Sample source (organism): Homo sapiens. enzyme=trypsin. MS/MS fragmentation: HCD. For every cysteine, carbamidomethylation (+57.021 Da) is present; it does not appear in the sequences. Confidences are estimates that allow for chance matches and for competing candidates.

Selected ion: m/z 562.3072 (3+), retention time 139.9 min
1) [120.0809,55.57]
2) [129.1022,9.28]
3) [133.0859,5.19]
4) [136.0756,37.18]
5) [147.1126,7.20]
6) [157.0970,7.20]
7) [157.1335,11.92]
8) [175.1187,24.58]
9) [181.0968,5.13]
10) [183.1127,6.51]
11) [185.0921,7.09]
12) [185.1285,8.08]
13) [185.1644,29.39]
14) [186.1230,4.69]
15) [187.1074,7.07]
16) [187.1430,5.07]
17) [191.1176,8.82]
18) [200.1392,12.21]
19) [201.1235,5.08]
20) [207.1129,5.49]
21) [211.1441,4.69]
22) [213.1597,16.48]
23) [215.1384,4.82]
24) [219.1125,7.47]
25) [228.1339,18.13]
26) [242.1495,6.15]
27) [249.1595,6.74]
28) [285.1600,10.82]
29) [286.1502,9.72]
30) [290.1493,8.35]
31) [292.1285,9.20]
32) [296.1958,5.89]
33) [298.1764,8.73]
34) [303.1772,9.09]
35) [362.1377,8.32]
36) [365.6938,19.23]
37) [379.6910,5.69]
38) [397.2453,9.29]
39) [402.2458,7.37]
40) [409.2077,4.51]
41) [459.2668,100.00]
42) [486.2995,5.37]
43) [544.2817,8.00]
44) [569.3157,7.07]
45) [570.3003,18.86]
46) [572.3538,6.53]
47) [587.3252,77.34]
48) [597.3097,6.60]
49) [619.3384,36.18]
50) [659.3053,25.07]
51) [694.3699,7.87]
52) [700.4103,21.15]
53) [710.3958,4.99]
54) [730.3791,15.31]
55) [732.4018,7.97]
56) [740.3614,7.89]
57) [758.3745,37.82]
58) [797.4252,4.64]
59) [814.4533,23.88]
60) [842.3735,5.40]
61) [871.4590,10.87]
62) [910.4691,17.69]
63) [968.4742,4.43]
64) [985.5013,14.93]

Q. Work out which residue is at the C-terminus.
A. Arginine, R.

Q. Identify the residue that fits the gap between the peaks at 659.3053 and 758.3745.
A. The peaks are 99.0692 apart, matching valine (V) with residue mass 99.0684.

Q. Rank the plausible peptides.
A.
* SPLVM(ox)DVLNIQGVQR (99%)

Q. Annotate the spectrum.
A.
* 459.2668 = y4
* 587.3252 = y5
* 758.3745 = b7
* 185.1644 = int LV-CO
* 659.3053 = b6
* 175.1187 = y1
* 814.4533 = y7
* 700.4103 = y6
* 570.3003 = y5-NH3
* 228.1339 = int LN
* 213.1597 = int LV
* 730.3791 = a7
* 985.5013 = b9
* 200.1392 = int LN-CO
* 871.4590 = b8
* 286.1502 = y2-NH3
* 397.2453 = b4
* 303.1772 = y2
* 298.1764 = b3
* 362.1377 = int VM(ox)D
* 544.2817 = b5
* 740.3614 = b7-H2O
* 694.3699 = y12++
* 402.2458 = y3
* 157.0970 = a2
* 185.0921 = b2
* 242.1495 = int IQ
* 211.1441 = int PL
* 797.4252 = y7-NH3
* 968.4742 = b9-NH3

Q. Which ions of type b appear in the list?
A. b2, b3, b4, b5, b6, b7, b8 and b9.

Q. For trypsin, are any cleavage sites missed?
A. None were missed.

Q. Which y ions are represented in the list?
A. y1, y2, y3, y4, y5, y6, y7 and y12.

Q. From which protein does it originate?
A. Cytoplasmic dynein 1 heavy chain 1 (DYNC1H1, Q14204), residues 1585 to 1599.